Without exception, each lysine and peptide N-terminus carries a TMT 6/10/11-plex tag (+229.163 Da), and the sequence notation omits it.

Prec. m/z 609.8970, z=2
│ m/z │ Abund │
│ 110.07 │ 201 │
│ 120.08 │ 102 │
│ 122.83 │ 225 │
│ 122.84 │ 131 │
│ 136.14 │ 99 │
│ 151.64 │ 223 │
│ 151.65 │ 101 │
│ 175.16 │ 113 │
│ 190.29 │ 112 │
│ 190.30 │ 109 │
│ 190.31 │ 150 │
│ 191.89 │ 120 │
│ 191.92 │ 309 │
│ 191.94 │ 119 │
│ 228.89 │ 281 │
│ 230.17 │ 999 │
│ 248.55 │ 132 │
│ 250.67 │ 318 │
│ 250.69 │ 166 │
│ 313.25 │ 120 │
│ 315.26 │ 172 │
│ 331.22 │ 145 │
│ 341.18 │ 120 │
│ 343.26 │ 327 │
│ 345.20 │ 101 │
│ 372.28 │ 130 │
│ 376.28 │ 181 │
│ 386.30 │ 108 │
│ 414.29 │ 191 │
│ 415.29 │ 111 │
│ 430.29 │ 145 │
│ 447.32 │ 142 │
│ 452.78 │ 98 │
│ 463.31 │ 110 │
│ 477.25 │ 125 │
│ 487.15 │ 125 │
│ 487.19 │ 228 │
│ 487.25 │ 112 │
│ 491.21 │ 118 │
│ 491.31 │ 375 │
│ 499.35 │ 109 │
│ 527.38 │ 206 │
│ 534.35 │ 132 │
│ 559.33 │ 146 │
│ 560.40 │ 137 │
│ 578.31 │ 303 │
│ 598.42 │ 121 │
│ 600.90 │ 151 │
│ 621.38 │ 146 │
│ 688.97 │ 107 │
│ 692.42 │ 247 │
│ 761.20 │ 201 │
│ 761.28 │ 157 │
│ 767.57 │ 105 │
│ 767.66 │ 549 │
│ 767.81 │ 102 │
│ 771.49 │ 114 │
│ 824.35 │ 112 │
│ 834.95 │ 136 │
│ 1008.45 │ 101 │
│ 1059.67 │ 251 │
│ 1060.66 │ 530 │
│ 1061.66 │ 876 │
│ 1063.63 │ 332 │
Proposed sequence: LAIASASK, probability 99%
Modifications: only the fixed ones
Precursor error: +3.7 ppm
Matched intensity: 24%
Bond coverage: 7 of 7
Order not fixed by the main ion series: none
Peaks accounted for: 230.17 = intact tag; 315.26 = a1; 343.26 = b1; 376.28 = y1; 386.30 = a2; 414.29 = b2; 463.31 = y2; 527.38 = b3; 534.35 = y3; 598.42 = b4; 600.90 = p-H2O++; 621.38 = y4; 692.42 = y5

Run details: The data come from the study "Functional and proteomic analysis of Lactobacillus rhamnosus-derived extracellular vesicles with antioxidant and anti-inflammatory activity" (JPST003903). Taxon: Lacticaseibacillus rhamnosus. The sample: strain: BS-Pro-8 (KCTC 15876BP); material: bacterial vesicles (extracellular vesicles and cell-derived vesicles, pooled); method: TMT 6-plex, nano-LC C18, Orbitrap Exploris 480; tmt channels: extracellular vesicles and cell-derived vesicles. enzyme=trypsin. Fragmentation mode: HCD.